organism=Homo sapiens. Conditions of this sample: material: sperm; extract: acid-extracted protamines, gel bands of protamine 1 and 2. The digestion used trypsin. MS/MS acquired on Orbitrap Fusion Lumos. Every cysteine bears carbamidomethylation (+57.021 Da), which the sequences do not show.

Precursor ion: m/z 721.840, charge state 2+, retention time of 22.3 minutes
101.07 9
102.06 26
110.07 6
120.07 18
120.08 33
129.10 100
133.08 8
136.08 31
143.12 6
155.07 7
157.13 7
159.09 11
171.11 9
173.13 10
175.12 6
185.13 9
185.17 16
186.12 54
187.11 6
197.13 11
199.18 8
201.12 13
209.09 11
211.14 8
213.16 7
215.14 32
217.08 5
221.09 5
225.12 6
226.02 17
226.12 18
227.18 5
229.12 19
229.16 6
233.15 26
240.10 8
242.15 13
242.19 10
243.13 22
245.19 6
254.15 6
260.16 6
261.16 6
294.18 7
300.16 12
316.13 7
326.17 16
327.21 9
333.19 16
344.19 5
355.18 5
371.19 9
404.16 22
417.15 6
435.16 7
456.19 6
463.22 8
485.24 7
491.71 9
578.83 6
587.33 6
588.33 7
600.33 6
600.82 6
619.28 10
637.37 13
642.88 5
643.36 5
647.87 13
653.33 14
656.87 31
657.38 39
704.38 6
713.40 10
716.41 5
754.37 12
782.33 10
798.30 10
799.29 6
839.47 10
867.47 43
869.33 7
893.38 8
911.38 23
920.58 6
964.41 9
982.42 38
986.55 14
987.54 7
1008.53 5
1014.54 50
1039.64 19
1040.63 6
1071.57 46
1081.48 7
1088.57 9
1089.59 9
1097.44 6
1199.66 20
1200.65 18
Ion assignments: 102.06 is y1-H2O, 120.07 is y1, 136.08 is imm Y, 157.13 is a2, 185.13 is b2, 215.14 is y2-H2O, 233.15 is y2, 254.15 is b3-H2O, 344.19 is y3-H2O, 619.28 is b6, 782.33 is b7, 893.38 is b8-H2O, 911.38 is b8, 964.41 is b9-H2O, 982.42 is b9, 1081.48 is b10
ID: IASEM[Oxidation]AYEAVELT 0.99
PTMs: oxidation on M5; Intensity explained: 19%; Bond coverage: 8 of 12; Protein match: A-kinase anchor protein 4 (AKAP4, Q5JQC9); Location: 270-282; Organism: Homo sapiens; Measured neutral mass: 1441.665 Da; Cleavage: one end was not made by the enzyme; Stretches of unproven order: I1-A2, S3-A6